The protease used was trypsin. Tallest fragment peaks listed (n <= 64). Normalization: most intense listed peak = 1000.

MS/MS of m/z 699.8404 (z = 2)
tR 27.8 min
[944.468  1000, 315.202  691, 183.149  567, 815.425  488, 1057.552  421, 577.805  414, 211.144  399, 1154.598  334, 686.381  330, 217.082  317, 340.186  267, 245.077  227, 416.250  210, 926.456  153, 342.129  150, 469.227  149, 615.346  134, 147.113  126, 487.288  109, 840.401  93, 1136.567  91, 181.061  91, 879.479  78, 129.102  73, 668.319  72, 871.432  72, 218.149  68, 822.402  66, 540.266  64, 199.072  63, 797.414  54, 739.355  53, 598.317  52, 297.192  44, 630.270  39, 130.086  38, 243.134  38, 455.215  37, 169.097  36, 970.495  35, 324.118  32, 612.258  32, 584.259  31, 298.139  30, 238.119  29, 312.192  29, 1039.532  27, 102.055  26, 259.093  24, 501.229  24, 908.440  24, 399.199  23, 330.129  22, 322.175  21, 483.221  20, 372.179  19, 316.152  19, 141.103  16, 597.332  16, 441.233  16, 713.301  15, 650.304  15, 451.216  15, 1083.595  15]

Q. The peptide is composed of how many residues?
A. A total of 13 residues.

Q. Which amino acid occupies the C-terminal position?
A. Lysine, written K.

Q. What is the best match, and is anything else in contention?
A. DEPLEEAQATPAK - high, 99%

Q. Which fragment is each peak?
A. 102.055 immonium E, 129.102 y1-H2O, 130.086 y1-NH3, 141.103 int. PA-CO, 147.113 y1, 169.097 int. PA, 183.149 int. PL-CO, 211.144 int. PL, 217.082 a2, 218.149 y2, 243.134 int. LE, 245.077 b2, 259.093 int. EE, 297.192 y3-H2O, 315.202 y3, 322.175 int. EPL-H2O, 324.118 b3-H2O, 330.129 int. EEA, 340.186 int. EPL, 342.129 b3, 372.179 int. LEE, 416.250 y4, 455.215 b4, 469.227 int. EPLE, 487.288 y5, 540.266 int. PLEEA, 577.805 y11++, 584.259 b5, 597.332 y6-H2O, 598.317 y6-NH3, 615.346 y6, 686.381 y7, 713.301 b6, 797.414 y8-H2O, 815.425 y8, 926.456 y9-H2O, 944.468 y9, 1039.532 y10-H2O, 1057.552 y10, 1154.598 y11